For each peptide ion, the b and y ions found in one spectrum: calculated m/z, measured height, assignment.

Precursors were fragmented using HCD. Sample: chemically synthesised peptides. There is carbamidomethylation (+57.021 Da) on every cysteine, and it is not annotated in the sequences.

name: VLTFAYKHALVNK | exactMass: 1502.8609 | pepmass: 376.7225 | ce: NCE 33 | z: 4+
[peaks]
147.113; 539 <y1>
213.160; 230 <b2>
261.156; 999 <y2>
314.207; 40 <b3>
341.206; 250 <y6++>
360.224; 390 <y3>
397.561; 70 <y10+++>
405.253; 260 <y7++>
431.243; 40 <y11+++>
453.259; 20 <b12+++>
473.308; 270 <y4>
486.785; 290 <y8++>
516.287; 20 <b9++>
522.303; 629 <y9++>
532.313; 10 <b5>
544.345; 400 <y5>
595.838; 350 <y10++>
646.362; 210 <y11++>
681.404; 669 <y6>
809.499; 200 <y7>
972.562; 130 <y8>
1031.567; 60 <b9>
1043.600; 110 <y9>
$$$$

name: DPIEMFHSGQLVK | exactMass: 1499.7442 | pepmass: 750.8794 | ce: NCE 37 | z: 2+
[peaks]
147.113; 679 <y1>
213.087; 999 <b2>
246.181; 270 <y2>
326.171; 500 <b3>
359.265; 130 <y3>
455.214; 679 <b4>
544.345; 270 <y5>
586.254; 200 <b5>
631.377; 519 <y6>
733.323; 130 <b6>
915.505; 260 <y8>
1046.545; 370 <y9>
1142.494; 210 <b10>
1175.588; 410 <y10>
$$$$

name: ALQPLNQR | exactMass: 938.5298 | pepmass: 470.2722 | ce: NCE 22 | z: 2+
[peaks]
185.128; 180 <b2>
303.178; 20 <y2>
313.187; 230 <b3>
314.182; 60 <y5++>
378.212; 140 <y6++>
417.220; 40 <y3>
530.305; 20 <y4>
627.357; 999 <y5>
755.416; 120 <y6>
$$$$

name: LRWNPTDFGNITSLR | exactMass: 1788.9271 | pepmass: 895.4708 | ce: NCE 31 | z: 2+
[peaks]
175.119; 250 <y1>
270.192; 130 <b2>
288.203; 40 <y2>
375.235; 30 <y3>
456.272; 20 <b3>
476.283; 40 <y4>
570.315; 120 <b4>
589.367; 20 <y5>
610.817; 60 <y11++>
657.833; 40 <b11++>
708.357; 10 <b12++>
760.431; 60 <y7>
768.415; 30 <b6>
838.929; 30 <y14++>
883.442; 969 <b7>
907.500; 999 <y8>
1022.527; 50 <y9>
1030.510; 20 <b8>
1123.574; 30 <y10>
1201.575; 80 <b10>
1220.627; 290 <y11>
1314.659; 30 <b11>
1334.670; 60 <y12>
1415.707; 30 <b12>
1502.739; 20 <b13>
1520.749; 130 <y13>
1615.823; 50 <b14>
$$$$

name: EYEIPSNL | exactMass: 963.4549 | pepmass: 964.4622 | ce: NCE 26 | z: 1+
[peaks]
246.145; 60 <y2>
293.113; 30 <b2>
333.177; 20 <y3>
422.156; 220 <b3>
430.230; 999 <y4>
535.240; 40 <b4>
543.314; 60 <y5>
833.368; 10 <b7>
$$$$